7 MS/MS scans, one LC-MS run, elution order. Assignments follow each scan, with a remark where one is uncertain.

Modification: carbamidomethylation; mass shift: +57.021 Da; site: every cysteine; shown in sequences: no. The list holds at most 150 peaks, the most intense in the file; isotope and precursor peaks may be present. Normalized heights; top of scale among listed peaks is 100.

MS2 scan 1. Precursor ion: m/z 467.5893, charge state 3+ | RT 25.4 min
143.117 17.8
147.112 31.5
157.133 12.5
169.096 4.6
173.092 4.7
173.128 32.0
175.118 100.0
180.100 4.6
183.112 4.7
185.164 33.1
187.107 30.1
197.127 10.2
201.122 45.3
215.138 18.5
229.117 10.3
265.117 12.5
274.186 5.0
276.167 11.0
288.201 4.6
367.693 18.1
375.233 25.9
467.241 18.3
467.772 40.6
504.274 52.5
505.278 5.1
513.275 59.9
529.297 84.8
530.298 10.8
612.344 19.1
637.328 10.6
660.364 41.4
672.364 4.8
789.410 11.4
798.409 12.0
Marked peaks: 175.118: y1+, 276.167: y2+, 375.233: y3+, 504.274: y4+, 660.364: y6+, 789.410: y7+, 513.275: b4+, 612.344: b5+, 798.409: b7+, 173.128: int(VT-CO), 183.112: int(VT-H2O), 201.122: int(VT), 229.117: int(VE), 505.278: y4+ iso1
Best hit: RIQN(+0.98)VEGVEVTR [weak] / RIQ(+0.98)NVEGVEVTR [very weak]
The peaks do not settle the modification site.

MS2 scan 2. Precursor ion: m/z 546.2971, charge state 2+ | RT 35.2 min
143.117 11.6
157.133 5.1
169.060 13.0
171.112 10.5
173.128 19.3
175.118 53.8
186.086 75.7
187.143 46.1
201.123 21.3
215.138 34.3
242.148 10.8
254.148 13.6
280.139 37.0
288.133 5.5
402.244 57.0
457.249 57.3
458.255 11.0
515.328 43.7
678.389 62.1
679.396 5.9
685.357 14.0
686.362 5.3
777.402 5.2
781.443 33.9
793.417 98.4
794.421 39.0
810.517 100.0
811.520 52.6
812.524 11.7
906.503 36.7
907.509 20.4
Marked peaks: 175.118: y1+, 402.244: y4+, 515.328: y5+, 678.389: y6+, 793.417: y7+, 906.503: y8+, 186.086: b2+, 169.060: b2-NH3+, 143.117: int(IG-CO), 171.112: int(IG), 679.396: y6+ iso1, 794.421: y7+ iso1, 907.509: y8+ iso1
Best hit: ANIDYIGVAR [very strong]

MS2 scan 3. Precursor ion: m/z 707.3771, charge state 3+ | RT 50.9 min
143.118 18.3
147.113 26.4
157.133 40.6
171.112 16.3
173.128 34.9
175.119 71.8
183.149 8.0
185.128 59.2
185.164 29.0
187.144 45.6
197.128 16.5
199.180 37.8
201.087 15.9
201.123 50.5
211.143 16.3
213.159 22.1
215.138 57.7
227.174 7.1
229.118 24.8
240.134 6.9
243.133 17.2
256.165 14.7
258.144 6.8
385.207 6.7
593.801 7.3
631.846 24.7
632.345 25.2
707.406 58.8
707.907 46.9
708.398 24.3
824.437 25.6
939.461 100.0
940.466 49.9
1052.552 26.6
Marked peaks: 175.119: y1+, 824.437: y8+, 939.461: y9+, 1052.552: y10+, 631.846: y12++, 185.128: b2+, 256.165: b3+, 385.207: b4+, 157.133: a2+, 143.118: int(AV-CO), 171.112: int(AV), 183.149: int(PL-CO), 199.180: int(LL-CO), 201.087: int(AE), 201.123: int(LD-CO), 211.143: int(PL), 227.174: int(LL), 229.118: int(LD), 240.134: int(AVS-H2O), 258.144: int(AVS), 632.345: y12++ iso1, 940.466: y9+ iso1
Best hit: LAAEQAVSSPLLDGVDLHGAR at M+1 [strong]

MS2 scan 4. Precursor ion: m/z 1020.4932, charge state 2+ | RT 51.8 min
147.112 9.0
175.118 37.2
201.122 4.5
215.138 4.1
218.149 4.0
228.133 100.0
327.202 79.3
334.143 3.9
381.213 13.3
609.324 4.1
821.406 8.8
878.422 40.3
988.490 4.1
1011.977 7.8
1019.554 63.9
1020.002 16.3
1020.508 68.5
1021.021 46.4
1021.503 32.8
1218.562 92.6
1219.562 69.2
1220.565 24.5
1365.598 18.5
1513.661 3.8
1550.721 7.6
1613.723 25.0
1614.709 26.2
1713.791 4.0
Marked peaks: 147.112: y1+, 218.149: y2+, 381.213: y3+, 609.324: y5+, 878.422: y8+, 1365.598: y12+, 1613.723: y14+, 228.133: b2+, 327.202: b3+, 821.406: b7+, 1218.562: b11+, 201.122: y2-NH3+, 1219.562: b11+ iso1, 1220.565: b11+ iso2
Best hit: VQVVTFM(+15.99)PNEGPDDLYAK at M+1 [strong]

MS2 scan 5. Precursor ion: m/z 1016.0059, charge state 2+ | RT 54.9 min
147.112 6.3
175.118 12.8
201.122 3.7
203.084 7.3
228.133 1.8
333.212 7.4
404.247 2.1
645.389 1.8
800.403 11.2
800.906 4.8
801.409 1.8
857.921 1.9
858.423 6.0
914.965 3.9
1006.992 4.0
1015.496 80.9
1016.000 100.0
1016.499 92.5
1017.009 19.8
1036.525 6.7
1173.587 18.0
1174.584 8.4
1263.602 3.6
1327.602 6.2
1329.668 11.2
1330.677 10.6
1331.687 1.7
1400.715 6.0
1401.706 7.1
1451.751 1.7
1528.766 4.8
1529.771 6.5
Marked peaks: 147.112: y1+, 333.212: y3+, 404.247: y4+, 645.389: y6+, 1036.525: y9+, 1173.587: y10+, 1329.668: y12+, 1400.715: y13+, 1528.766: y15+, 800.403: y16++, 857.921: y17++, 203.084: b2+, 1006.992: parent-NH3++, 1015.496: parent++, 228.133: int(AGV), 800.906: y16++ iso1, 801.409: y16++ iso2, 858.423: y17++ iso1, 1016.000: parent++ iso1, 1016.499: parent++ iso2, 1017.009: parent++ iso3, 1174.584: y10+ iso1, 1330.677: y12+ iso1, 1331.687: y12+ iso2, 1529.771: y15+ iso1
Best hit: AMIDAGAAGVHFEDQLASVK at M+1 [very strong]

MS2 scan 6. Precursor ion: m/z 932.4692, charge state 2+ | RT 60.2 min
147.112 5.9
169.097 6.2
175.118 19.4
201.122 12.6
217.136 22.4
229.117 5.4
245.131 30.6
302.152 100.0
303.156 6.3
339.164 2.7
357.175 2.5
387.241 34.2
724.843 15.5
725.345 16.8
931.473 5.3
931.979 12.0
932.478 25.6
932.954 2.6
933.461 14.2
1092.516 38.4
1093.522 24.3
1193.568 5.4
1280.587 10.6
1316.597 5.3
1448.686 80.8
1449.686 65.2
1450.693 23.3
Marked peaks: 147.112: y1+, 1092.516: y10+, 1193.568: y11+, 1280.587: y12+, 1448.686: y14+, 724.843: y14++, 245.131: b2+, 302.152: b3+, 201.122: y2-NH3+, 217.136: a2+, 169.097: int(PA), 229.117: int(VE), 357.175: int(PAST), 303.156: b3+ iso1, 725.345: y14++ iso1, 1093.522: y10+ iso1, 1449.686: y14+ iso1, 1450.693: y14+ iso2
Best hit: MLGLPASTPEEGVESFAK at M+1 [strong]

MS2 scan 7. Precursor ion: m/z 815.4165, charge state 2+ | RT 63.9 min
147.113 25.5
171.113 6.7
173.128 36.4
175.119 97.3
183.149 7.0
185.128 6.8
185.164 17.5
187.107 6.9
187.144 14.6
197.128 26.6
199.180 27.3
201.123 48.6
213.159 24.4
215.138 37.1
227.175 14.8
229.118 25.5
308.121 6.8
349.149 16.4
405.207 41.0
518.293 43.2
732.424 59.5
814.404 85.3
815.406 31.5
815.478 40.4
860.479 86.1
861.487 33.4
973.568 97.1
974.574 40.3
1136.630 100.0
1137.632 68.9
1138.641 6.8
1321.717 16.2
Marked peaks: 175.119: y1+, 405.207: y3+, 518.293: y4+, 732.424: y6+, 860.479: y7+, 973.568: y8+, 1136.630: y9+, 1321.717: y11+, 308.121: b3+, 187.144: int(TI-CO), 197.128: int(TI-H2O), 199.180: int(IL-CO), 215.138: int(TI), 227.175: int(IL), 349.149: int(YGQ), 861.487: y7+ iso1, 974.574: y8+ iso1, 1137.632: y9+ iso1, 1138.641: y9+ iso2
Best hit: SGYGQYLQTILTER at M+1 [very strong]

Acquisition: Digest: trypsin. Mass spectrometer: Q Exactive HF.